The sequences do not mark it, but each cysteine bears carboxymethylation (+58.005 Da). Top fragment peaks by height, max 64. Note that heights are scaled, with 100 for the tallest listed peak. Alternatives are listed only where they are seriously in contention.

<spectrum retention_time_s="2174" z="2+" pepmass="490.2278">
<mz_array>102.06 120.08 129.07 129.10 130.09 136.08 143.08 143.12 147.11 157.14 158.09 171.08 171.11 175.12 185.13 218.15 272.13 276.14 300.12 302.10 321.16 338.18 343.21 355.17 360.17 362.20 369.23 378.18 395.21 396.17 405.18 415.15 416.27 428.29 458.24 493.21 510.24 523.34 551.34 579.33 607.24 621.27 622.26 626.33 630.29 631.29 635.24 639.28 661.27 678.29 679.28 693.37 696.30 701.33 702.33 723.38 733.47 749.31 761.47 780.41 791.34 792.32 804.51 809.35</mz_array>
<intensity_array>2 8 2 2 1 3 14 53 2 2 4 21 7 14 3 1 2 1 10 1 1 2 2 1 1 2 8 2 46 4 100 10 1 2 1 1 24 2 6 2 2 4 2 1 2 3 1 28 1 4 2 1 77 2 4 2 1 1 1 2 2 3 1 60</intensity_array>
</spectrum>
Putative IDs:
- GIP[+15.9949]GEDGYR: 90%
Mods: oxidation on P3
Backbone bonds with an ion: 7 of 8
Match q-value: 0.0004
Measured neutral mass: 978.441 Da
Annotated peaks: 102.06 is E immonium; 136.08 is Y immonium; 143.08 is internal P[+15.9949]G-CO; 143.12 is a2; 158.09 is y1-NH3; 171.08 is internal P[+15.9949]G; 171.11 is b2; 175.12 is y1; 300.12 is internal P[+15.9949]GE; 302.10 is internal GED; 321.16 is y2-NH3; 338.18 is y2; 378.18 is y3-NH3; 395.21 is y3; 396.17 is y7-H2O(2+); 405.18 is y7(2+); 415.15 is internal P[+15.9949]GED; 493.21 is y4-NH3; 510.24 is y4; 621.27 is y5-H2O; 635.24 is internal P[+15.9949]GEDGY; 639.28 is y5; 678.29 is y6-H2O; 679.28 is y6-NH3; 696.30 is y6; 791.34 is y7-H2O; 792.32 is y7-NH3; 809.35 is y7

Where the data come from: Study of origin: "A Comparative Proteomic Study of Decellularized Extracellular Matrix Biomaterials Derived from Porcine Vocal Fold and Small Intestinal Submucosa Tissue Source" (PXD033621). Source organism: Sus scrofa. Recorded for this sample: material: small intestinal submucosa; treatment: decellularized (commercial). The proteins were cleaved with trypsin. Data acquired on Orbitrap Fusion.